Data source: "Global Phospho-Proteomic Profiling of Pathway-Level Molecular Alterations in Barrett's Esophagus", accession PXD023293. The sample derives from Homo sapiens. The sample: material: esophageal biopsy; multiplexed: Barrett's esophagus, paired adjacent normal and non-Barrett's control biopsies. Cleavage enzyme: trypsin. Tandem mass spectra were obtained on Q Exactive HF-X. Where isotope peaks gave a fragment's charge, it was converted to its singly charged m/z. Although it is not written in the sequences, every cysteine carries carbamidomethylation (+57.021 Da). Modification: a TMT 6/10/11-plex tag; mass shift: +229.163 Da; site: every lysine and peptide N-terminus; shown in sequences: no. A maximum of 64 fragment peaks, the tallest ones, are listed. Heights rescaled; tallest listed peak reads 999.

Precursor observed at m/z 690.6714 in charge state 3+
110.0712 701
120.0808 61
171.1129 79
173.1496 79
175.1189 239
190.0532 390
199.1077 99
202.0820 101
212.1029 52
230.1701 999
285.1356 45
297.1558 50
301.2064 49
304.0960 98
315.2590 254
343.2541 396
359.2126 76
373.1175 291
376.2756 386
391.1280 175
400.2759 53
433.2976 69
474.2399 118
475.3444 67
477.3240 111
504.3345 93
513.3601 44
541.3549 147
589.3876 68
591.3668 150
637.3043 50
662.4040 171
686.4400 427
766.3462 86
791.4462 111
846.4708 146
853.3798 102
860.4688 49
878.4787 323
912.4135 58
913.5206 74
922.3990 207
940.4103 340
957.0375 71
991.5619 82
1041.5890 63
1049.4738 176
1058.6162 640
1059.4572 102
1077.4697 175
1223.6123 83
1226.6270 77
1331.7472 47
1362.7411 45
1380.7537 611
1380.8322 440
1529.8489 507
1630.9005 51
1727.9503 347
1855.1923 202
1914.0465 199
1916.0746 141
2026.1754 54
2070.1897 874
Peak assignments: 376.2756 = y1 +K, 475.3444 = y2 +V, 589.3876 = y3 +N, 686.4400 = y4 +P, 846.4708 = y5 +C, 359.2126 = b1 +E, 474.2399 = b2 +D, 637.3043 = b3 +Y, 766.3462 = b4 +E, 853.3798 = b5 +S, 940.4103 = b6 +S, 1077.4697 = b7 +H, 922.3990 = b6-H2O, 1059.4572 = b7-H2O, 912.4135 = a6, 1049.4738 = a7, 110.0712 = H immonium, 120.0808 = F immonium, 230.1701 = whole tag
Match: EDYESSHFCPNVK - 0.99
Mods: only the fixed ones
Monoisotopic mass: 2068.9930 Da
Intensity explained: 34%
Backbone bonds with an ion: 12 of 12
From protein: Septin-10 (SEPTIN10, Q9P0V9)
Residues: 92-104
Measured neutral mass: 2068.992 Da
Cleavage: one end was not made by the enzyme
Residues the ladder does not order: none